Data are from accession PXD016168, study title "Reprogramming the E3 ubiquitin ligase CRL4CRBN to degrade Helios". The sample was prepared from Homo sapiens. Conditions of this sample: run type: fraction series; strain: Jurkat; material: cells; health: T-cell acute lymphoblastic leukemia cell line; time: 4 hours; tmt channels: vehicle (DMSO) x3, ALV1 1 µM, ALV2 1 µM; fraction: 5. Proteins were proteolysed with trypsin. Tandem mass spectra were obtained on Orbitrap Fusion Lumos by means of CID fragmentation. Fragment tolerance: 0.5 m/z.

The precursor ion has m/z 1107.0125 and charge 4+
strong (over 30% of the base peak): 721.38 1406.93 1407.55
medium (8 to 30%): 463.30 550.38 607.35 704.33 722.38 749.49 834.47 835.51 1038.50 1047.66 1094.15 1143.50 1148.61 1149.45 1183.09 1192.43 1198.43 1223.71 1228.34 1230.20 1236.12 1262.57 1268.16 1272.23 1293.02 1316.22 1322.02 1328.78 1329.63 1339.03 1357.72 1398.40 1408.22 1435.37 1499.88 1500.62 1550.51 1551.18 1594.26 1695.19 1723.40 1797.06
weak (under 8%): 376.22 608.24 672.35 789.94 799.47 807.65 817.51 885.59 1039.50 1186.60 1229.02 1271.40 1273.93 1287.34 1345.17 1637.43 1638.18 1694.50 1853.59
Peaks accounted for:
- y1 +K[TMT6plex], 376.22
- y2 +S, 463.30
- y3 +S, 550.38
- y4 +G, 607.35
- y5 +N, 721.38
- y6 +L, 834.47
- y8 +GF, 1038.50
- y14 2+, 807.65
- y16 2+ +GV, 885.59
- b4, 672.35
- b7 +NNF, 1047.66
- b8 +T, 1148.61
- b19 2+, 1228.34
- b20 2+ +S, 1271.40
- b21 2+ +N, 1328.78
- b23 2+ +GV, 1406.93
- b24 2+ +G, 1435.37
- b25 2+ +E, 1499.88
- b26 2+ +T, 1550.51
- b28 2+ +SS, 1637.43
- b29 2+ +N, 1694.50
- y5-NH3, 704.33
- y6-NH3, 817.51
- b20-H2O 2+, 1262.57
- y4 isotope, 608.24
- y5 isotope, 722.38
- y6 isotope, 835.51
- y8 isotope, 1039.50
Peptide: [TMT6plex]-SQQVNNFTSNDVDMETDHYSNGVGETSSNGFLNGSSK[TMT6plex], probability 0.99
Calculated mass: 4424.0141 Da
Mass error: +1.5 ppm
Share of listed intensity explained: 47%
Backbone bonds with an ion: 18 of 36
Neutral mass: 4424.021 Da
Order not shown by the fragments: S1-V4, N5-F7, S9-Y19, G22-V23, G30-F31